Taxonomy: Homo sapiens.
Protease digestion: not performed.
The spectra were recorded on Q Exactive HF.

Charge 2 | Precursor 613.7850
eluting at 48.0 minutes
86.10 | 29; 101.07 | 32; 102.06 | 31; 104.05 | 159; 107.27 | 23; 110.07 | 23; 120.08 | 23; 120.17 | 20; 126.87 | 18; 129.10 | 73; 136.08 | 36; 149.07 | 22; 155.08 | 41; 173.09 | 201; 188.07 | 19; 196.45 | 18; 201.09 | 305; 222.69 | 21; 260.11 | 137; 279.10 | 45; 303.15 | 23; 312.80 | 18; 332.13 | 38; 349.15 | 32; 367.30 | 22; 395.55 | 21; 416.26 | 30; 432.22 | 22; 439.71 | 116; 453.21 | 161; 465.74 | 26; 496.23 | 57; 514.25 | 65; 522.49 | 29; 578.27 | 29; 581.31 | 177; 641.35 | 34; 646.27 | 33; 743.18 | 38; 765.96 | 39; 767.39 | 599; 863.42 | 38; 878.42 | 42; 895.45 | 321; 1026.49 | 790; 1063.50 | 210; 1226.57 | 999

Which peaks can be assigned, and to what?
m/z 453.21: y3 +RDY
m/z 581.31: y4 +K
m/z 767.39: y5 +W
m/z 895.45: y6 +Q
m/z 1026.49: y7 +M
m/z 578.27: y8++ +E
m/z 201.09: b2 +AE
m/z 332.13: b3 +M
m/z 646.27: b5 +QW
m/z 465.74: b7++ +KR
m/z 279.10: y2-H2O
m/z 878.42: y6-NH3
m/z 439.71: y6-NH3++
m/z 514.25: b8-H2O++
m/z 173.09: a2
m/z 1226.57: p
m/z 260.11: MQ internal
m/z 101.07: imm(Q)
m/z 102.06: imm(E)
m/z 104.05: imm(M)
m/z 136.08: imm(Y)

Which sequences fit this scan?
AEMQWKRDY
Reliability: secure, 99%

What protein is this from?
NADH dehydrogenase [ubiquinone] 1 beta subcomplex subunit 10 (NDUFB10, O96000), residues 82 to 90.